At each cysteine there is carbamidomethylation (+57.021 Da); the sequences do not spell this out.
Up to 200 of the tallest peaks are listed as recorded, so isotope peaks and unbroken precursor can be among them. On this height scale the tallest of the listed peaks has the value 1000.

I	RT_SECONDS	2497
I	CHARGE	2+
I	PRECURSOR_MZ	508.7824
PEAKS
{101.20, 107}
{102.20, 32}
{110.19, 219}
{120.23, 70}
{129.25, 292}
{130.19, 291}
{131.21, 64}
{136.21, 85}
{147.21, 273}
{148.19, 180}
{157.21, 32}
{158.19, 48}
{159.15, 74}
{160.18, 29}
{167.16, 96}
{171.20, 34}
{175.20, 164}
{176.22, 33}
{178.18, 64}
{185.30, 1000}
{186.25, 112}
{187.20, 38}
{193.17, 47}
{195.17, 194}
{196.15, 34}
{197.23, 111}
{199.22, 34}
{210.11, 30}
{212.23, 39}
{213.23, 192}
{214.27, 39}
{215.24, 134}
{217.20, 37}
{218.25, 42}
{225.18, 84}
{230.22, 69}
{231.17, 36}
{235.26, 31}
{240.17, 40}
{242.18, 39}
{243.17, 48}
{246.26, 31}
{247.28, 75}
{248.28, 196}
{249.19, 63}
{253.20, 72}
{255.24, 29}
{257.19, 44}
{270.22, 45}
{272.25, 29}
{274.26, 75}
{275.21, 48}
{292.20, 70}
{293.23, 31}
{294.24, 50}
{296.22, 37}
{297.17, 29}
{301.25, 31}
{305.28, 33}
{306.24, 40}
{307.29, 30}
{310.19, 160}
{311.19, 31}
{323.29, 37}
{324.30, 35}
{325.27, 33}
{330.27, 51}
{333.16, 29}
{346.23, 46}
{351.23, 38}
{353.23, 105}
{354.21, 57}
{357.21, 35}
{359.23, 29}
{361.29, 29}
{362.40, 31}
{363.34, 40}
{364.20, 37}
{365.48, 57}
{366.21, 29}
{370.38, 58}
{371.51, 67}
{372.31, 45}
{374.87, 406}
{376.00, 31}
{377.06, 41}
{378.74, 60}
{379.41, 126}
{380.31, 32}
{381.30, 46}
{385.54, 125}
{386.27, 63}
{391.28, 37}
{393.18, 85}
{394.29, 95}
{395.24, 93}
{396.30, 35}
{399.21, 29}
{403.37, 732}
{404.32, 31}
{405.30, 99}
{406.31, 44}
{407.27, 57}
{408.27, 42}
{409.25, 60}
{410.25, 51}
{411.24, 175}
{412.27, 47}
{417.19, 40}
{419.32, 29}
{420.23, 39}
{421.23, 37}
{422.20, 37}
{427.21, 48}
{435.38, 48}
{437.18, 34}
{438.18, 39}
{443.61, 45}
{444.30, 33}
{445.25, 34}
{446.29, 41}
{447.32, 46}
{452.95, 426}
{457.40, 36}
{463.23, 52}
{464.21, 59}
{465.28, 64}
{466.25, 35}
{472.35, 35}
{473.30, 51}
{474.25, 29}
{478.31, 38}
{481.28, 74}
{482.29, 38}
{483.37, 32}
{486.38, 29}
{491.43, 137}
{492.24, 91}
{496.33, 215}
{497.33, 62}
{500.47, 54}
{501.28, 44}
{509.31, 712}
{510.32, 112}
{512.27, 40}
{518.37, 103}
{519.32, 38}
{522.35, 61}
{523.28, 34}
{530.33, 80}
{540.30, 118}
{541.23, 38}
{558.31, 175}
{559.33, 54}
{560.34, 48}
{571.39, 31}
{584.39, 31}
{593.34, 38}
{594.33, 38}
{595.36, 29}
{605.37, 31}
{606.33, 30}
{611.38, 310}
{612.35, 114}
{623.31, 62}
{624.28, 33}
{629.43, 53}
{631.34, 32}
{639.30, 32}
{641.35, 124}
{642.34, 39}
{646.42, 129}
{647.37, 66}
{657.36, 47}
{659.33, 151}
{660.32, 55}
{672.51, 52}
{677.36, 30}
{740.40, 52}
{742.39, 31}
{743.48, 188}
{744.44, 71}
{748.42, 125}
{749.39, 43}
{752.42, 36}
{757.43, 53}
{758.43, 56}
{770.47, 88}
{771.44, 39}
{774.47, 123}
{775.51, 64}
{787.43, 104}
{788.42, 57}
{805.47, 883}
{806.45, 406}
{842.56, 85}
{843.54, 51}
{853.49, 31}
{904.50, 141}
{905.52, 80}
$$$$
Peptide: ELQQLMVR
Assignment confidence: 90%
Next best: none in contention
Precursor error: +1.8 ppm; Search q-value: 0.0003; Protein: Uncharacterized protein (Tb10.26.0630, Q389K6); Position in protein: 1248-1255; Protein's organism: Trypanosoma brucei; Observed mass: 1015.550 Da
Interpreted peaks:
- 175.20: y1
- 215.24: a2
- 225.18: b2-H2O
- 243.17: b2
- 274.26: y2
- 353.23: b3-H2O
- 405.30: y3
- 518.37: y4
- 519.32: y4 iso1
- 646.42: y5
- 647.37: y5 iso1
- 743.48: b6
- 744.44: b6 iso1
- 774.47: y6
- 775.51: y6 iso1
- 842.56: b7
- 843.54: b7 iso1

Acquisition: Organism(s): Trypanosoma brucei. Conditions of this sample: strain: procyclic form 29-13; material: mitochondrial extract; extract: streptavidin pulldown of biotinylated proteins; genotype: RESC6-TurboID, RESC14 RNAi. Proteins were subjected to digestion with trypsin. Fragment spectra were generated by HCD and measured on Orbitrap Fusion Lumos. Fragment masses are of low resolution, good to about 0.5 m/z.